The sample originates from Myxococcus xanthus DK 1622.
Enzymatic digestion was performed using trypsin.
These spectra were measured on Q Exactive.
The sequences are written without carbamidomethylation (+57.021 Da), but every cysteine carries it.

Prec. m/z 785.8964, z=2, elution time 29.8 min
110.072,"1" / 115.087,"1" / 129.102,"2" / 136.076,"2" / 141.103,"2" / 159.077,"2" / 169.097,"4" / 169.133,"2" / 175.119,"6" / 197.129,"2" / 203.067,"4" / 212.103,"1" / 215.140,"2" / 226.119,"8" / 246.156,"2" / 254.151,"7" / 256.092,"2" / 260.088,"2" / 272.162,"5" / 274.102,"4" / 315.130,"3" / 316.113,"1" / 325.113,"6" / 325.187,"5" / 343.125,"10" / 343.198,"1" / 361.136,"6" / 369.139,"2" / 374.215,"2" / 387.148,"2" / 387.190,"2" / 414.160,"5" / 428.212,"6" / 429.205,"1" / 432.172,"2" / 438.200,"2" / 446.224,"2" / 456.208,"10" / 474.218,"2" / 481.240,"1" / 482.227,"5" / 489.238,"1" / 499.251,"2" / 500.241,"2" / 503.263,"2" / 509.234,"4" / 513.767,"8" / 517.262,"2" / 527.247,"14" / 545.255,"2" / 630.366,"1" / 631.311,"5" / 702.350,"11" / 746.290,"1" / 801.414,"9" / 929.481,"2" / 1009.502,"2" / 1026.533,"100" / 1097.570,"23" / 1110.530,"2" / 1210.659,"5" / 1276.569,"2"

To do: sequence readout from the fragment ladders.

Precursor record: m/z 785.8964 | charge 2+ | neutral mass 1569.778 Da.

In the y series, reading runs from the C-terminus and begins at water plus a proton (19.018):
y1 175.119: +156.101 = R
y2 246.156: +71.037 = A
y3 374.215: +128.059 = Q
y4 503.263: +129.048 = E
y5 631.311: +128.048 = Q
y6 702.350: +71.039 = A
y7 801.414: +99.064 = V
y8 929.481: +128.067 = Q
y9 1026.533: +97.052 = P
y10 1097.570: +71.037 = A
y11 1210.659: +113.089 = L/I
From the end of the y ladder to the whole peptide (MH+): 360.13 = an open gap

Reading the b ions from the N-terminus, with a proton (1.007) as the start:
b2 203.067: +202.060 = tentatively A + M, or D + S, order unknown
b3 260.088: +57.021 = G
b4 361.136: +101.048 = T
b5 474.218: +113.082 = L/I
b6 545.255: +71.037 = A

Together the steps give {202.060}GTLAPQVAQEQAR, with each open stretch written as its mass. I and L are not distinguished.

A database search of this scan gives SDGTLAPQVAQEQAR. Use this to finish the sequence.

202.060: SD, 202.059 by calculation
Whole peptide: calculated 1569.775 Da, measured 1569.778.

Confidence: firm
Annotated peaks: internal AP-CO (141.10) | internal GT (159.08) | internal AP (169.10) | y1 (175.12) | internal TL-H2O (197.13) | b2 (203.07) | internal TL (215.14) | internal PQ (226.12) | y2 (246.16) | internal GTL-H2O (254.15) | internal DGT-H2O (256.09) | b3 (260.09) | internal GTL (272.16) | internal DGT (274.10) | internal PQV (325.19) | b4-H2O (343.13) | internal GTLA (343.20) | b4 (361.14) | y3 (374.22) | internal DGTL (387.19) | internal VAQE (428.21) | a5 (446.22) | b5-H2O (456.21) | b5 (474.22) | y4 (503.26) | y9++ (513.77) | a6 (517.26) | b6-H2O (527.25) | b6 (545.26) | y5 (631.31) | y6 (702.35) | y7 (801.41) | y8 (929.48) | y9-NH3 (1009.50) | y9 (1026.53) | y10 (1097.57) | y11 (1210.66)